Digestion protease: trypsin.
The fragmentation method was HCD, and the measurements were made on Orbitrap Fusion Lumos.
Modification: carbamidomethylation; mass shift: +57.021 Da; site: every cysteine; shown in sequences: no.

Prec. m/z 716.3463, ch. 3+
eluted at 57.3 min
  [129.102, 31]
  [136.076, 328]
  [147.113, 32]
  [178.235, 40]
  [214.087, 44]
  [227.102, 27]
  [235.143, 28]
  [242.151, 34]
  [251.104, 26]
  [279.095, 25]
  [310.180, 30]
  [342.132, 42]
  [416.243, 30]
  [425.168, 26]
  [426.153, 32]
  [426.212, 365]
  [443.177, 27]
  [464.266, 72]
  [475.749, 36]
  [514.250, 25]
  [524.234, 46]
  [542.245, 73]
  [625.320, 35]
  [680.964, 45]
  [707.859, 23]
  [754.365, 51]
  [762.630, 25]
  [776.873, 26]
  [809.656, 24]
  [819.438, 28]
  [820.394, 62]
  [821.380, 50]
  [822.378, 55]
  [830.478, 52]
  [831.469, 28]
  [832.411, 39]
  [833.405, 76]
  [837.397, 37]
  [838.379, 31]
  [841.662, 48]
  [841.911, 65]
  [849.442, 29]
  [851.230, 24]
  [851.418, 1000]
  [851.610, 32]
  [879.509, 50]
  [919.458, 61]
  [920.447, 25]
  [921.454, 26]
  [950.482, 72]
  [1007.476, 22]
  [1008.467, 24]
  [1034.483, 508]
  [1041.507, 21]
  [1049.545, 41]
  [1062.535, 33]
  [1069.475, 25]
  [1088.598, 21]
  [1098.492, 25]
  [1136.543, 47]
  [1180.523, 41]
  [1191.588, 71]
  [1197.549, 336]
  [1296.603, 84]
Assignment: KFVQSDDVDYVPEDTVYK
Match probability: 0.99
Elemental formula: C97H143N21O34
Mass error: +3.0 ppm
Bonds covered: 9 of 17
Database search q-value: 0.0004
Precursor neutral mass: 2146.017 Da
Peptide ends: one end was not made by the enzyme
Stretches of unproven order: K1-D7, D14-V16
Peak assignments: {"129.102": "y(1)-H2O", "136.076": "imm. Y", "147.113": "y(1)", "227.102": "int(PE)", "310.180": "y(2)", "342.132": "int(PED)", "426.212": "y(7)++", "443.177": "int(PEDT)", "475.749": "y(8)++", "542.245": "int(PEDTV)", "625.320": "y(5)", "754.365": "y(6)", "820.394": "b(7)", "833.405": "y(7)-H2O", "851.418": "y(7)", "919.458": "b(8)", "950.482": "y(8)", "1034.483": "b(9)", "1180.523": "b(10)-NH3", "1197.549": "b(10)", "1296.603": "b(11)"}